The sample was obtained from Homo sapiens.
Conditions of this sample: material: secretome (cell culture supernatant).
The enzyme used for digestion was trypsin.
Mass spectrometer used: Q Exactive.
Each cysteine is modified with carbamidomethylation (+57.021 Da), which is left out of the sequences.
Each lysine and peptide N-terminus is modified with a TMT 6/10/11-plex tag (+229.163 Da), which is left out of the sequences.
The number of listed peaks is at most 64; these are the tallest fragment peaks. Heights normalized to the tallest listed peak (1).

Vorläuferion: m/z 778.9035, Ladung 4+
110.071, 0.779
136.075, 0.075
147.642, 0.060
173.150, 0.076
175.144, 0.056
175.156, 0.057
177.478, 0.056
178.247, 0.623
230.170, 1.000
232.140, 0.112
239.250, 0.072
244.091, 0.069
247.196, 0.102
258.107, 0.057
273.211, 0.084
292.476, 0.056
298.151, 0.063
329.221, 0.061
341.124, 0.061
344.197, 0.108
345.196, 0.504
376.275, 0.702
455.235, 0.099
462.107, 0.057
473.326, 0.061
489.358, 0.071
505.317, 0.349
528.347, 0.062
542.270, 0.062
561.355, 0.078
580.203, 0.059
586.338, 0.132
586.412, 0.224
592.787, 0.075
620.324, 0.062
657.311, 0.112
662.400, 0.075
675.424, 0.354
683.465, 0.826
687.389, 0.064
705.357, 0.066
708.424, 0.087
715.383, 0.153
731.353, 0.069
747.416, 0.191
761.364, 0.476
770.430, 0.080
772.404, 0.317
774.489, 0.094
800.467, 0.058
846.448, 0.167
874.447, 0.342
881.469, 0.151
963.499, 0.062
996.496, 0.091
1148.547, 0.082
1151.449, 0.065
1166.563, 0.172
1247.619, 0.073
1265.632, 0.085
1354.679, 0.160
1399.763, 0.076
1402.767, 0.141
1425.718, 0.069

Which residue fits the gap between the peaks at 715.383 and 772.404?
The gap equals 57.021 and corresponds to glycine (G), which has a residue mass of 57.021.

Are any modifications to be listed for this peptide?
Modifications to report: none.

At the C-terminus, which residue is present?
K, that is, lysine.

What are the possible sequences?
NLEEGHSSTVAAHYNELQEVGLEK - 0.99

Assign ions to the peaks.
110.071 immonium H
136.075 immonium Y
230.170 intact tag
376.275 y(1)
455.235 b(6)++
505.317 y(2)
542.270 b(8)++
586.338 b(3)
592.787 b(9)++
675.424 y(4)
687.389 a(4)
715.383 b(4)
772.404 b(5)
774.489 y(5)
996.496 b(7)
1166.563 b(9)-H2O
1265.632 b(10)-H2O
1354.679 b(11)
1425.718 b(12)

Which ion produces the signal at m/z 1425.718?
The peak at m/z 1425.718 is b(12): the first 12 residues (NLEEGHSSTVAA), charge 1+.